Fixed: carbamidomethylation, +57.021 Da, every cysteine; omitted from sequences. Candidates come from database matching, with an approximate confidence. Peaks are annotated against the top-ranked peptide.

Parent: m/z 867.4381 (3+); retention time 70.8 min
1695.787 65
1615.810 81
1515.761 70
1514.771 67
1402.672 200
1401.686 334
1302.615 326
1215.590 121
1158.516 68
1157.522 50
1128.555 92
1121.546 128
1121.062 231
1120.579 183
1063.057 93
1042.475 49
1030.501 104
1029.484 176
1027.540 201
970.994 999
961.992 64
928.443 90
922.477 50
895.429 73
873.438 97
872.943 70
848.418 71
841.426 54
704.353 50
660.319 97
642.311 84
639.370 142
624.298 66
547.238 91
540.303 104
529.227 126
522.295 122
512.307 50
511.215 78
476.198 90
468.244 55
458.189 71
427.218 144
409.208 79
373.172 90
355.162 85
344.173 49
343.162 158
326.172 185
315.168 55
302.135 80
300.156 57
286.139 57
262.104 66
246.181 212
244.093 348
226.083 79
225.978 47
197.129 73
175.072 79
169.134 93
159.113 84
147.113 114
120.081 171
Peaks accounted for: 147.113 [y1 +K]; 246.181 [y2 +V]; 704.353 [y6]; 928.443 [y8 +SH]; 1029.484 [y9 +T]; 1128.555 [y10 +V]; 1215.590 [y11 +S]; 1302.615 [y12 +S]; 1401.686 [y13 +V]; 1514.771 [y14 +I]; 1615.810 [y15 +T]; 872.943 [y16^2+ +E]; 922.477 [y17^2+ +V]; 970.994 [y18^2+ +P]; 1027.540 [y19^2+ +L]; 1063.057 [y20^2+ +A]; 1120.579 [y21^2+ +D]; 175.072 [b2 +SS]; 262.104 [b3 +S]; 476.198 [b5 +VD]; 547.238 [b6 +A]; 660.319 [b7 +L]; 961.992 [y18-H2O^2+]; 244.093 [b3-H2O]; 343.162 [b4-H2O]; 458.189 [b5-H2O]; 529.227 [b6-H2O]; 642.311 [b7-H2O]; 169.134 [PV-CO internal]; 197.129 [PV internal]; 286.139 [VDA internal]; 300.156 [DAL internal]; 302.135 [SVD internal]; 326.172 [PVE internal]; 373.172 [SVDA internal]; 427.218 [PVET internal]; 540.303 [PVETI internal]; 639.370 [PVETIV internal]; 873.438 [y16^2+ isotope]
Suggested sequence: SSSVDALPVETIVSSVTSHEDVDVK (confidence 99%)
Elemental formula: C110H182N28O44; Backbone bonds with an ion: 19 of 24; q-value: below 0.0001; Order not shown by the fragments: S18-H19, E20-D23

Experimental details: Source species: Scophthalmus maximus. Turbot were injected intraperitoneally with PBS, live Edwardsiella piscicida EIB202, or inactivated EIB202 to test how immune stimulation changes the liver lipid droplet proteome. Liver lipid droplets were isolated 48 hours after injection and analysed by label-free quantitative proteomics. Conditions of this sample: material: liver lipid droplets; time: 48 hours post-injection; treatment: PBS injection (control). Digestion was done with trypsin. Instrument and fragmentation method: Q Exactive HF, HCD.